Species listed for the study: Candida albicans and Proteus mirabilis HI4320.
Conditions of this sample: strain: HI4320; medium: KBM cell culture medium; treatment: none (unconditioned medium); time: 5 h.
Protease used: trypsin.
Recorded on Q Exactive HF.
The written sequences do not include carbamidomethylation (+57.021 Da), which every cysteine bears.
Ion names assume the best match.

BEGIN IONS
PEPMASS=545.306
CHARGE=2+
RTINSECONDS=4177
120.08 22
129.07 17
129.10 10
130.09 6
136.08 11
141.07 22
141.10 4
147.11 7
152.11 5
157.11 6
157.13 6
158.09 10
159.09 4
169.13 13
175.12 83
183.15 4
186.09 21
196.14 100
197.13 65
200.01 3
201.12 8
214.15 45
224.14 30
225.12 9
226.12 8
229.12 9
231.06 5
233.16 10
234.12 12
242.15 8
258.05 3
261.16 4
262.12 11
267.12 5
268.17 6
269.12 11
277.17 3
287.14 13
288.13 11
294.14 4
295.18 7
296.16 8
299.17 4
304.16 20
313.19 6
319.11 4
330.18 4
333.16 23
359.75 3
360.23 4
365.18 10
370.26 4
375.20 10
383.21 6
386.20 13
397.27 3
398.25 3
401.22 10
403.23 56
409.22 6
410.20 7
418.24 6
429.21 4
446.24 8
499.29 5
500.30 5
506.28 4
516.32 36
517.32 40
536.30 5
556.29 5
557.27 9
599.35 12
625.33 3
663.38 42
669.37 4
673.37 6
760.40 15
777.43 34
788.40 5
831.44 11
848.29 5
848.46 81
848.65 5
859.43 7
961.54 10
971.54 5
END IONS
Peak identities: {"y1": 175.12, "y7": 848.46, "y3": 403.23, "a2": 214.15, "y5": 663.38, "y4": 516.32, "y6": 777.43, "b2-H2O": 224.14, "ANF internal": 333.16, "Imm-F": 120.08, "AN internal": 186.09, "y2": 304.16, "y6-NH3": 760.40, "y2-NH3": 287.14, "y3-NH3": 386.20, "NF-CO internal": 234.12, "NF internal": 262.12, "y7-NH3": 831.44, "NFI internal": 375.20, "y8": 961.54, "FI-CO internal": 233.16, "y1-NH3": 158.09, "VE internal": 229.12, "b5-NH3": 557.27, "b2-NH3": 225.12, "b2": 242.15, "b3-NH3": 296.16, "LANF internal": 446.24, "VE-CO internal": 201.12, "b4-NH3": 410.20, "b3-H2O": 295.18, "b3": 313.19, "b4-H2O": 409.22, "y1-H2O": 157.11, "y4-NH3": 499.29, "b5-H2O": 556.29, "p-H2O++": 536.30, "FI internal": 261.16, "LAN internal": 299.17, "b6-H2O": 669.37}
Possible sequences: {"QLANFIVER": "near certain"}
Formula: C49H80N14O14
Calculated monoisotopic mass: 1088.5978 Da
Intensity explained: 60%
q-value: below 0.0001
Protein match: Geranyltranstransferase (ispA, B4EU32)
Observed mass: 1088.597 Da
Stretches of unproven order: none